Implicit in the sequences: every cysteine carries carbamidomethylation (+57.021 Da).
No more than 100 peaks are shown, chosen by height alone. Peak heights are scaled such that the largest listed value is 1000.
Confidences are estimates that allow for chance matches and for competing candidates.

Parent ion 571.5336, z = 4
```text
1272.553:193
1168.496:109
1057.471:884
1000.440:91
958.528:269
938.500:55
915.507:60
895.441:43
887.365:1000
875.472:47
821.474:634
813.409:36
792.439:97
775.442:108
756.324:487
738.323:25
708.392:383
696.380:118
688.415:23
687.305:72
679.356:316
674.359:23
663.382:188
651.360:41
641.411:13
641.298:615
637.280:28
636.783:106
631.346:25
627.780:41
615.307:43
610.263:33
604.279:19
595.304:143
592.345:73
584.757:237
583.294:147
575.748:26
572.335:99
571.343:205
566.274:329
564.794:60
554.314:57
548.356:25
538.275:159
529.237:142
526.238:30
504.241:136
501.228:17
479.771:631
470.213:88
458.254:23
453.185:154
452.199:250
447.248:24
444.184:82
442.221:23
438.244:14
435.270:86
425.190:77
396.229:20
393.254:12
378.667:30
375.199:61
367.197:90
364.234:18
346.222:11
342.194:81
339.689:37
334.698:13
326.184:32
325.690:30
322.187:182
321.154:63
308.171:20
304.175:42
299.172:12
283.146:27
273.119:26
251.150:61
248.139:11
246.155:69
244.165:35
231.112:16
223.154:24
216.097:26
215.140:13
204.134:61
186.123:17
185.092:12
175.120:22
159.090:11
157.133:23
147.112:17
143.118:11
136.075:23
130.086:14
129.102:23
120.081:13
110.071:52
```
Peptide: QFGHIILTTSQGIMDHEEAR
How sure: almost certain
Mods: none
Formula: C98H155N29O32S
Monoisotopic mass: 2282.1114 Da
Error: -2.7 ppm
Bond coverage: 14 of 19
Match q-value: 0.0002
Measured neutral mass: 2282.105 Da
Labelled peaks:
175.12  y1
246.16  y2
375.20  y3
504.24  y4
641.30  y5
321.15  y5^2
756.32  y6
378.67  y6^2
887.37  y7
444.18  y7^2
1000.44  y8
1057.47  y9
529.24  y9^2
1272.55  y11
636.78  y11^2
687.31  y12^2
470.21  b4
583.29  b5
696.38  b6
738.32  y6-H2O
1168.50  y10-NH3
584.76  y10-NH3^2
627.78  y11-H2O^2
452.20  b4-H2O
453.19  b4-NH3
566.27  b5-NH3
283.15  b5-H2O^2
679.36  b6-NH3
339.69  b6-H2O^2
792.44  b7-NH3
396.23  b7-H2O^2
447.25  b8-NH3^2
813.41  b15-NH3^2
248.14  a2
442.22  a4
215.14  int. LT
216.10  int. SQ
223.15  int. HI-CO
251.15  int. HI
273.12  int. SQG
299.17  int. QGI
308.17  int. GHI
364.23  int. HII
110.07  Imm-H
120.08  Imm-F
637.28  y11^2+i

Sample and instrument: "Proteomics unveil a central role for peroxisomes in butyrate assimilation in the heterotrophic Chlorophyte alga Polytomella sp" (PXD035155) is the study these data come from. The sample under study is from Polytomella sp. SAG 198.80. The sample: strain: SAG 198.80; material: cells; medium: HBP medium with butyrate (1 gC/L); time: exponential growth phase. Proteins were digested with trypsin. The spectra were recorded on Q Exactive HF.